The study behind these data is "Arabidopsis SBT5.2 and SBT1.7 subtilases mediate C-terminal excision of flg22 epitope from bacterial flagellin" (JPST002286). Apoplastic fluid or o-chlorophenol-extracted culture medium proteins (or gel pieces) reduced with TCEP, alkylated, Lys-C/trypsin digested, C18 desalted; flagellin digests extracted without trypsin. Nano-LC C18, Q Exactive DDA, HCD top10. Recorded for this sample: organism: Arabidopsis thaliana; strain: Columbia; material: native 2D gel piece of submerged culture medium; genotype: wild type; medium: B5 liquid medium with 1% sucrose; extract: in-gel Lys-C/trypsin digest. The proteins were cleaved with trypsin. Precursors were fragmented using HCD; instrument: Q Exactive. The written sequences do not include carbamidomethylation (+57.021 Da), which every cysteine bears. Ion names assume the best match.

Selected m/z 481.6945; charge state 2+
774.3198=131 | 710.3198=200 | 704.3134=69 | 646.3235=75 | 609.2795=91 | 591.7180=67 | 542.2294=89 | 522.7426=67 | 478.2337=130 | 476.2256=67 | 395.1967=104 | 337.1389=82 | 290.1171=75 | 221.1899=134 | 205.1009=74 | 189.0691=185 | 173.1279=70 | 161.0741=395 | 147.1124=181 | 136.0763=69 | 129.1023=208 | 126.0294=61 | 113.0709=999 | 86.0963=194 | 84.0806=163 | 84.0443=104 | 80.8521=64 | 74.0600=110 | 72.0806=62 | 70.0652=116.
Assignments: a2 (161.0741), y1-H2O (129.1023), y6-CH4SO (710.3198), b2 (189.0691), y1 (147.1124), imm K-NH3 (84.0806), y6 (774.3198), y4-CH4SO (478.2337), imm T (74.0600), y3 (395.1967), y4 (542.2294), y5++ (337.1389), b3 (290.1171)
Proposed peptide: GMTMM[+15.9949]TM[+15.9949]K
Confidence: 0.95
Also possible: -
Mods: oxidation on M5 and oxidation on M7
Theoretical neutral mass: 961.3741 Da
Precursor mass error: +0.3 ppm
Backbone bonds with an ion: 5 of 7